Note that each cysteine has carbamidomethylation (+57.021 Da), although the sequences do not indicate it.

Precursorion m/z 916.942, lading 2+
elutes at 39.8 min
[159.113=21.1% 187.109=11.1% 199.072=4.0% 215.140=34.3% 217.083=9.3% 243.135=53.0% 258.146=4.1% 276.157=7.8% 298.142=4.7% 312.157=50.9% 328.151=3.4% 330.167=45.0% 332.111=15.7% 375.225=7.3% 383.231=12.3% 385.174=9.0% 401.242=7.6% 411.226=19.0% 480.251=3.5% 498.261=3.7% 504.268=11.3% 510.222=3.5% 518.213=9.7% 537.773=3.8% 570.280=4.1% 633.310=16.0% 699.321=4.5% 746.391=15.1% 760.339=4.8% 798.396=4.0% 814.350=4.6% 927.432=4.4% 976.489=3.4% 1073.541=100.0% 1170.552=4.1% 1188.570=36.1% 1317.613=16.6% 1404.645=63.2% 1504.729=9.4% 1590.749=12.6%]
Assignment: LESVSEDPTQ[Deamidated]LEEVEK (firm)
Modifications: deamidation on Q10
Formula: C77H125N17O34
Source protein: N-terminal kinase-like protein (SCYL1, Q96KG9)
Organism: Homo sapiens
Order taken from the database: L1-E2, T9-Q10, E15-K16
Peak identities:
[159.113=21.1%[internal SV-CO] 187.109=11.1%[internal SV] 199.072=4.0%[internal ES-H2O] 215.140=34.3%[a2] 217.083=9.3%[internal ES] 243.135=53.0%[b2] 258.146=4.1%[y2-H2O] 276.157=7.8%[y2] 298.142=4.7%[?] 312.157=50.9%[b3-H2O] 328.151=3.4%[internal PTQ[Deamidated]] 330.167=45.0%[b3] 332.111=15.7%[internal SED] 375.225=7.3%[y3] 383.231=12.3%[?] 385.174=9.0%[?] 401.242=7.6%[?] 411.226=19.0%[b4-H2O] 480.251=3.5%[?] 498.261=3.7%[b5-H2O] 504.268=11.3%[y4] 510.222=3.5%[?] 518.213=9.7%[?] 537.773=3.8%[?] 570.280=4.1%[internal PTQ[Deamidated]LE] 633.310=16.0%[y5] 699.321=4.5%[internal PTQ[Deamidated]LEE] 746.391=15.1%[y6] 760.339=4.8%[b7] 798.396=4.0%[?] 814.350=4.6%[?] 927.432=4.4%[?] 976.489=3.4%[y8] 1073.541=100.0%[y9] 1170.552=4.1%[y10-H2O] 1188.570=36.1%[y10] 1317.613=16.6%[y11] 1404.645=63.2%[y12] 1504.729=9.4%[?] 1590.749=12.6%[y14]]

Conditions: Biological source: Homo sapiens. Protein cleavage by trypsin. Which fragmentation method? HCD.